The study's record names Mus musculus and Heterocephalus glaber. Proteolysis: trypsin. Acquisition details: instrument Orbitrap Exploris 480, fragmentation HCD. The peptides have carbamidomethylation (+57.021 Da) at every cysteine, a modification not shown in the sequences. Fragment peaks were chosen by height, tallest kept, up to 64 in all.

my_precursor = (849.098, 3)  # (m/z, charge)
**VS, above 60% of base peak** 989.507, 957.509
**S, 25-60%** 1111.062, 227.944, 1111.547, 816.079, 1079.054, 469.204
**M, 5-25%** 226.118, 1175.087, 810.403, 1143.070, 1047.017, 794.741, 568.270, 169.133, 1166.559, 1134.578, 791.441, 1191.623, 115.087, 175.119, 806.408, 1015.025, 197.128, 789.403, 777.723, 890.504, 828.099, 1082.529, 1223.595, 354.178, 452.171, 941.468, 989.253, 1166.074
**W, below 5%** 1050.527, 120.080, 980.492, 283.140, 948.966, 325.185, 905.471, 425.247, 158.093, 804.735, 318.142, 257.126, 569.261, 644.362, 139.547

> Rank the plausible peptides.
VPQGADPAAVRSEM[Oxidation]ETVFLENLR
Posterior probability: 99%

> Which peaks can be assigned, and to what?
175.12	y1
644.36	y5
791.44	y6
890.50	y7
905.47	y15(2+)
989.51	y17(2+)
1047.02	y18(2+)
1082.53	y19(2+)
1111.06	y20(2+)
1175.09	y21(2+)
1223.60	y22(2+)
197.13	b2
325.19	b3
568.27	b6
158.09	y1-NH3
957.51	y17-CH4SO(2+)
980.49	y17-H2O(2+)
1015.03	y18-CH4SO(2+)
1079.05	y20-CH4SO(2+)
1143.07	y21-CH4SO(2+)
1166.07	y21-H2O(2+)
1166.56	y21-NH3(2+)
789.40	b9-H2O
169.13	a2
226.12	int PQ
257.13	int QGA
283.14	int PQG
354.18	int PQGA
469.20	int PQGAD
120.08	immonium F

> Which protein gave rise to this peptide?
Hydroxypyruvate isomerase isoform X1 (Hyi, A0AAX6QBC1, Heterocephalus glaber), residues 234 to 256 (other genes whose proteins hold it: 1).